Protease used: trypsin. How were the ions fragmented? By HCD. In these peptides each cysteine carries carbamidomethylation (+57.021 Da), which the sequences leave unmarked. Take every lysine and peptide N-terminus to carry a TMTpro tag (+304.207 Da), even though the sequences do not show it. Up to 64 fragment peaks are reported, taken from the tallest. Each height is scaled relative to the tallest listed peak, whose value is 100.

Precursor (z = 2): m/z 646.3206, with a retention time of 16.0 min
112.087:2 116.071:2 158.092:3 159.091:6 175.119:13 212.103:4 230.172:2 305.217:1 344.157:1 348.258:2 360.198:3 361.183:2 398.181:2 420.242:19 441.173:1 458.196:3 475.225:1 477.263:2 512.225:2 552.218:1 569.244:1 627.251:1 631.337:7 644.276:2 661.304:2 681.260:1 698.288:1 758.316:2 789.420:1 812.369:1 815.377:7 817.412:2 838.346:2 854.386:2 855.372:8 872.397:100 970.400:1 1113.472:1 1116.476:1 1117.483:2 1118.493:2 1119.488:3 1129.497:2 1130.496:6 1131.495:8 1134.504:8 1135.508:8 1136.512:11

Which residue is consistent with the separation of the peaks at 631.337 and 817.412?
Taking the difference yields 186.075, in agreement with tryptophan (W), residue mass 186.079.

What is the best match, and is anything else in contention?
{"DPNWNGER": "99%"}

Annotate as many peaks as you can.
175.119 -> y1, 361.183 -> y3, 475.225 -> y4, 661.304 -> y5, 872.397 -> y7, 420.242 -> b1, 631.337 -> b3, 817.412 -> b4, 158.092 -> y1-NH3, 344.157 -> y3-NH3, 458.196 -> y4-NH3, 644.276 -> y5-NH3, 758.316 -> y6-NH3, 854.386 -> y7-H2O, 855.372 -> y7-NH3, 789.420 -> a4, 212.103 -> int. PN, 398.181 -> int. PNW, 512.225 -> int. PNWN, 569.244 -> int. PNWNG, 698.288 -> int. PNWNGE, 112.087 -> immonium R-NH3, 159.091 -> immonium W, 305.217 -> tag ion

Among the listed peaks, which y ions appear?
y1, y3, y4, y5 and y7.

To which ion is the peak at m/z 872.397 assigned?
What appears at m/z 872.397 is y7, namely the last 7 residues (PNWNGER), charge 1+.

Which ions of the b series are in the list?
b1, b3 and b4.